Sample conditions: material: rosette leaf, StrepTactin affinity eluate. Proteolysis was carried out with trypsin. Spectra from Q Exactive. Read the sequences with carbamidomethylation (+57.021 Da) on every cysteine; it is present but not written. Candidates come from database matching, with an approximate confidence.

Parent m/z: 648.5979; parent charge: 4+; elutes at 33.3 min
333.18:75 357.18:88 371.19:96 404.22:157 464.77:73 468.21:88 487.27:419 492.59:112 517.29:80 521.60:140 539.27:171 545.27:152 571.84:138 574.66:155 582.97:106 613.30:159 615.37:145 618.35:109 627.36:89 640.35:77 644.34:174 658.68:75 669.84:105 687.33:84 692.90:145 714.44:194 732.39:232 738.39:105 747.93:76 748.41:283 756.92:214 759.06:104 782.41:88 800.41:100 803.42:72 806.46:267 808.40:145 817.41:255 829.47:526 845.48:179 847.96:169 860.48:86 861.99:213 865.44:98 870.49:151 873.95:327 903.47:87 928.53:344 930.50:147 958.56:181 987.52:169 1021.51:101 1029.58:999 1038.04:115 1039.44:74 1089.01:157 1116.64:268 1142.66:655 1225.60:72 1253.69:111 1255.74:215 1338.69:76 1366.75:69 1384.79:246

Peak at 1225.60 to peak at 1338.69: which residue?
With a residue mass of 113.08, leucine or isoleucine (L/I) matches the gap of 113.09.

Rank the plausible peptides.
1) HLKFNEQAEQIHSAIINTIAEGK 0.99

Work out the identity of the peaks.
y_3 (333.18), y_4 (404.22), b_12+++ (492.59), y_5 (517.29), b_13+++ (521.60), b_14+++ (545.27), b_15+++ (582.97), b_10++ (613.30), y_6 (618.35), y_12++ (627.36), b_5 (640.35), precursor-NH3++++ (644.34), b_17+++ (658.68), b_11++ (669.84), y_7 (732.39), y_20+++ (738.39), y_14++ (747.93), y_15-H2O++ (803.42), b_14-H2O++ (808.40), b_14++ (817.41), y_8 (845.48), y_16++ (847.96), b_15-NH3++ (865.44), b_15++ (873.95), y_17-NH3++ (903.47), b_16++ (930.50), y_9 (958.56), b_17++ (987.52), y_10 (1029.58), b_18++ (1038.04), y_11 (1116.64), b_10 (1225.60), y_12 (1253.69), b_11 (1338.69), y_13 (1366.75)

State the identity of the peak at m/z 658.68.
At m/z 658.68 the ion is b_17+++, which denotes the first 17 residues (HLKFNEQAEQIHSAIIN), charge 3+.

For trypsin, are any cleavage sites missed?
1, on the C-terminal side of K3.

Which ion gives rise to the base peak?
You are looking at y_10 at m/z 1029.58, which corresponds to the last 10 residues (AIINTIAEGK), charge 1+.

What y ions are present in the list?
y3, y4, y5, y6, y7, y8, y9, y10, y11, y12, y13, y14, y16 and y20.